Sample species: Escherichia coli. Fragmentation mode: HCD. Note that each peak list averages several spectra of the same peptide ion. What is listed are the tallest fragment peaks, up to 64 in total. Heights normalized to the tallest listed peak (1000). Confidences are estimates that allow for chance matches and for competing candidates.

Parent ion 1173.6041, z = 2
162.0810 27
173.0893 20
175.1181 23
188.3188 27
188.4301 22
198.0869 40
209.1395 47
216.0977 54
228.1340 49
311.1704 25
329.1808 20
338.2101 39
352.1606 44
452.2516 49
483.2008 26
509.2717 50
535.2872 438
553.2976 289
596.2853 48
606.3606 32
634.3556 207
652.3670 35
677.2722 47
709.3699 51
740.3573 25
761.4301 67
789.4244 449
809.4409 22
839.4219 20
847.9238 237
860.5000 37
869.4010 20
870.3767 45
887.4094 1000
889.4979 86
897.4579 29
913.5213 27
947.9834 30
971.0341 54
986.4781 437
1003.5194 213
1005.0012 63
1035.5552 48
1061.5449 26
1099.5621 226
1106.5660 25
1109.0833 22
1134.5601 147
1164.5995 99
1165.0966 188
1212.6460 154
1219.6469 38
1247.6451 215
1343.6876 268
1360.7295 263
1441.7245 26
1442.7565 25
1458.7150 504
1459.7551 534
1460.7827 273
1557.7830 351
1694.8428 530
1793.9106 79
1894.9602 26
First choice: Q(pyro)LINTVHVDMLIVPLRDEEE [confident]
Monoisotopic mass: 2345.1937 Da; Share of listed intensity explained: 84%; Backbone bonds with an ion: 16 of 19; Protein match: Universal stress protein A (uspA, P0AED0); Residues: 125-144; Species: Escherichia coli; Order taken from the database: Q1-L2, P14-L15
Peak labels:
162.0810 27 n/a
173.0893 20 n/a
175.1181 23 n/a
188.3188 27 n/a
188.4301 22 n/a
198.0869 40 int NT-H2O
209.1395 47 n/a
216.0977 54 int NT
228.1340 49 int IN
311.1704 25 int INT-H2O
329.1808 20 int INT
338.2101 39 b3
352.1606 44 int HVD
452.2516 49 b4
483.2008 26 int HVDM
509.2717 50 n/a
535.2872 438 b5-H2O
553.2976 289 b5
596.2853 48 n/a
606.3606 32 n/a
634.3556 207 b6-H2O
652.3670 35 b6
677.2722 47 y5
709.3699 51 n/a
740.3573 25 int PLRDEE
761.4301 67 a7
789.4244 449 b7
809.4409 22 n/a
839.4219 20 n/a
847.9238 237 y14(2+)
860.5000 37 n/a
869.4010 20 y7-H2O
870.3767 45 y7-NH3
887.4094 1000 y7
889.4979 86 n/a
897.4579 29 y15(2+)
913.5213 27 b16(2+)
947.9834 30 y16(2+)
971.0341 54 b17(2+)
986.4781 437 y8
1003.5194 213 b9
1005.0012 63 y17(2+)
1035.5552 48 b18(2+)
1061.5449 26 y18(2+)
1099.5621 226 y9
1106.5660 25 a10
1109.0833 22 y19-H2O(2+)
1134.5601 147 b10
1164.5995 99 precursor-H2O(2+)
1165.0966 188 precursor-NH3(2+)
1212.6460 154 y10
1219.6469 38 a11
1247.6451 215 b11
1343.6876 268 y11
1360.7295 263 b12
1441.7245 26 n/a
1442.7565 25 n/a
1458.7150 504 y12
1459.7551 534 n/a
1460.7827 273 n/a
1557.7830 351 y13
1694.8428 530 y14
1793.9106 79 y15
1894.9602 26 y16